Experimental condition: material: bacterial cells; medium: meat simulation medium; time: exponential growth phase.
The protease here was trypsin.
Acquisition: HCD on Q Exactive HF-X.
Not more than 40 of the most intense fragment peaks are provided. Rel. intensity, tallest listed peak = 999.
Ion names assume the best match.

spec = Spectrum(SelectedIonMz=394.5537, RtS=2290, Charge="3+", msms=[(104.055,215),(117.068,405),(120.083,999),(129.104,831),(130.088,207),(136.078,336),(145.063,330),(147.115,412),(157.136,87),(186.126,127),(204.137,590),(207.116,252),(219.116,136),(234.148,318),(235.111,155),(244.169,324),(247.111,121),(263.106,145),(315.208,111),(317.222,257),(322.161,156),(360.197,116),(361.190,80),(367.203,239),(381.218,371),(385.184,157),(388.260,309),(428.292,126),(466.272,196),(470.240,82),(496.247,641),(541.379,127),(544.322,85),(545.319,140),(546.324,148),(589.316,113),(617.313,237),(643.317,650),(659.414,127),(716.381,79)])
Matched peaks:
| m/z | ion |
|---|---|
| 147.12 | y1 |
| 204.14 | y2 |
| 367.20 | y3 |
| 466.27 | y4 |
| 470.24 | b4 |
| 617.31 | b5 |
| 716.38 | b6 |
| 129.10 | y1-H2O |
| 130.09 | y1-NH3 |
| 186.13 | y2-H2O |
| 589.32 | a5 |
| 120.08 | imm F |
| 136.08 | imm Y |
Putative peptide: ERPSFVVYGK
Conf.: strong, 90%
Modified residues: none
Calculated mass: 1180.6241 Da
Matched intensity: 42%
Precursor neutral mass: 1180.639 Da